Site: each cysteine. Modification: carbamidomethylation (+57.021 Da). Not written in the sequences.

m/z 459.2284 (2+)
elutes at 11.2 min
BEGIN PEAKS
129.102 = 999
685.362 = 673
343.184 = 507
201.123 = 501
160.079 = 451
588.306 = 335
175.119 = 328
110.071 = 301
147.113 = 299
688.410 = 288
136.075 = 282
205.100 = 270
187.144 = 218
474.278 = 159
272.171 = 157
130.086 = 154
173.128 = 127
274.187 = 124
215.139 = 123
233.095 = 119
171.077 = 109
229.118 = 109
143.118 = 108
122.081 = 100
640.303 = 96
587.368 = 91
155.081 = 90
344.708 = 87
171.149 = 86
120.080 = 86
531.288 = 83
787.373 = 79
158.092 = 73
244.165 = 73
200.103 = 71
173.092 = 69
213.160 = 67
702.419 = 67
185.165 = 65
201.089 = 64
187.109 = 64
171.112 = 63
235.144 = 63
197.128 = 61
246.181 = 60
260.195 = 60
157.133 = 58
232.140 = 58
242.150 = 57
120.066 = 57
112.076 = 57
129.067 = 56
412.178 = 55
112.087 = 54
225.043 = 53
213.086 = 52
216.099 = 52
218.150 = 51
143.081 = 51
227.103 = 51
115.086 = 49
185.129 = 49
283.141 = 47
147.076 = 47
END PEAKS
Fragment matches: 175.119 y1; 274.187 y2; 531.288 y4; 588.306 y5; 685.362 y6; 343.184 y6++; 233.095 b2; 158.092 y1-NH3; 205.100 a2; 283.141 int. PGQ; 112.087 Imm-R-NH3
Top hit: MTPGQEVR
Match confidence: 0.98
Also possible: none close
Mods: none; Precursor mass error: -1.5 ppm; Precursor neutral mass: 916.442 Da

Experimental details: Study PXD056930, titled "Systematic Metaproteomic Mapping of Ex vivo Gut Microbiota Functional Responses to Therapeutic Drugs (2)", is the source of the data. Recorded for this sample: organism: human gut metagenome; material: feces (ex vivo cultured gut microbiota). Proteins were digested with trypsin. Data were collected with HCD fragmentation on Orbitrap Exploris 480.